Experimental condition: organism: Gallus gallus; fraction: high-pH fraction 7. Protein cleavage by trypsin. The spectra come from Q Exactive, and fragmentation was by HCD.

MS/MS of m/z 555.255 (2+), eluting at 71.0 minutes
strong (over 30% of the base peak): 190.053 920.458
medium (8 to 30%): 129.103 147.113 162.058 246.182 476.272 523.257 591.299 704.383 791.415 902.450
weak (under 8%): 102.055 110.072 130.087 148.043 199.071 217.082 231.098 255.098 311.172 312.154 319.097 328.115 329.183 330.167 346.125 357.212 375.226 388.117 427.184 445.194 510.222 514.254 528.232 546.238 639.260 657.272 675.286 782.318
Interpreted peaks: y1 +K 147.113 | y2 +V 246.182 | y3 +E 375.226 | y4 +T 476.272 | y5 +D 591.299 | y6 +L 704.383 | y7 +S 791.415 | y8 +E 920.458 | b1 +(+42.01)-M(+15.99) 190.053 | b2 +E 319.097 | y1-H2O 129.103 | y1-NH3 130.087 | y3-H2O 357.212 | y8-H2O 902.450 | b2-CH4SO 255.098 | b3-H2O 388.117 | a1 162.058 | parent-CH4SO^2 523.257 | int ES-H2O 199.071 | int ES 217.082 | int TE 231.098 | int ESL-H2O 312.154 | int DTE-H2O 328.115 | int ESL 330.167 | int DTE 346.125 | int ESLD 445.194 | imm. E 102.055
Rank 1: (+42.01)-M(+15.99)ESLDTEVK 99%
PTMs: acetylation on the N-terminus and oxidation on M1; Elemental formula: C45H76N10O20S; Stretches of unproven order: none